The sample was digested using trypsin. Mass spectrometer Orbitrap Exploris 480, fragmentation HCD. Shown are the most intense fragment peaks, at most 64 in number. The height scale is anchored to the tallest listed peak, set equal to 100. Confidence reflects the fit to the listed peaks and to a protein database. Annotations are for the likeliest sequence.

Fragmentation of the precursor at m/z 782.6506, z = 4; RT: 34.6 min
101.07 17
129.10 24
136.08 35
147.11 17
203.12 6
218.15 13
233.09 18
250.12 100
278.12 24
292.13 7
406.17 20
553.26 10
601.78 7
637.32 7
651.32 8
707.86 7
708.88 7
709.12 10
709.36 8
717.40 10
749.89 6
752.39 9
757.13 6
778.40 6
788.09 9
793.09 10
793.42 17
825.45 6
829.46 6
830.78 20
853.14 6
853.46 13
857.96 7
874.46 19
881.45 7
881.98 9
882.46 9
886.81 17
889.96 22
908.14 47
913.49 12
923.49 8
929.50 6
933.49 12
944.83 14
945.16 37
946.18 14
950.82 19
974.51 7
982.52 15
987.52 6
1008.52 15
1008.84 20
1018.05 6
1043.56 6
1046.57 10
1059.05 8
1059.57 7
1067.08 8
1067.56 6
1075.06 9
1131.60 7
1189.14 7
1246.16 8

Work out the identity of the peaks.
147.11	y1
218.15	y2
1059.57	y10
889.96	y16^2+
982.52	y18^2+
1018.05	y19^2+
1075.06	y20^2+
1131.60	y21^2+
1189.14	y22^2+
793.09	y22^3+
830.78	y23^3+
874.46	y24^3+
908.14	y25^3+
950.82	y26^3+
278.12	b2
406.17	b3
129.10	y1-18
857.96	y16-64^2+
881.45	y16-17^2+
250.12	a2
778.40	precursor-17^4+
292.13	int. YQ
101.07	imm(Q)
136.08	imm(Y)
793.42	y22^3+ 13C

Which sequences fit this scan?
NYQTMLDLNAGKGPVYM[Oxidation]RTEEAIANLAK (prob. 0.99)

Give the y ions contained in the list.
y1, y2, y10, y16, y18, y19, y20, y21, y22, y23, y24, y25 and y26.

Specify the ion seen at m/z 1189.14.
m/z 1189.14 corresponds to y22^2+, i.e. the last 22 residues (DLNAGKGPVYMRTEEAIANLAK), charge 2+.

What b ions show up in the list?
b2 and b3.